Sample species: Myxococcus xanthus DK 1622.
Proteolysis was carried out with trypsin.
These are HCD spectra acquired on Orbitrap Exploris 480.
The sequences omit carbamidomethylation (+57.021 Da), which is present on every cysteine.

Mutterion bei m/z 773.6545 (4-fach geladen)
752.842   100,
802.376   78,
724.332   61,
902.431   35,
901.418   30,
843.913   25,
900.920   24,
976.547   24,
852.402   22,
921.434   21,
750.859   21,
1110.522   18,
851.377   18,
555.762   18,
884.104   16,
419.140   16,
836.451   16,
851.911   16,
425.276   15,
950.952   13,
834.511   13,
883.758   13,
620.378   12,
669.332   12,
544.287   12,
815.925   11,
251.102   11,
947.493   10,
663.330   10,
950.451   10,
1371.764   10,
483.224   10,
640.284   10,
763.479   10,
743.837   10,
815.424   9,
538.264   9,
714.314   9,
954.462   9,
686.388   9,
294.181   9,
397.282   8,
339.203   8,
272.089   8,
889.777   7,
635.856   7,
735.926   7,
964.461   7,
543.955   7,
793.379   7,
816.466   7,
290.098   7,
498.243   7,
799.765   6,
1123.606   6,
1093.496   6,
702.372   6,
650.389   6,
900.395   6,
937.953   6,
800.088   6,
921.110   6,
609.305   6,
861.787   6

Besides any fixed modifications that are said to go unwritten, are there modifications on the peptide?
No, none.

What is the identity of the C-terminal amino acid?
R (arginine).

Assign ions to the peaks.
- 498.24: y4
- 714.31: y6
- 851.38: y7
- 964.46: y8
- 1093.50: y9
- 640.28: y11 2+
- 724.33: y13 2+
- 483.22: y13 3+
- 752.84: y14 2+
- 802.38: y15 2+
- 851.91: y16 2+
- 902.43: y17 2+
- 937.95: y18 2+
- 889.78: y26 3+
- 425.28: b4
- 650.39: b6
- 763.48: b7
- 834.51: b8
- 743.84: y14-H2O 2+
- 793.38: y15-H2O 2+
- 294.18: b3-H2O
- 1371.76: b14-H2O
- 397.28: a4
- 339.20: int. LPQ
- 620.38: int. PLPQLA

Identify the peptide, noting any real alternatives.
{"LTPLPQLAGPQTATVVGPAGEEIHTDEHGR": 0.90}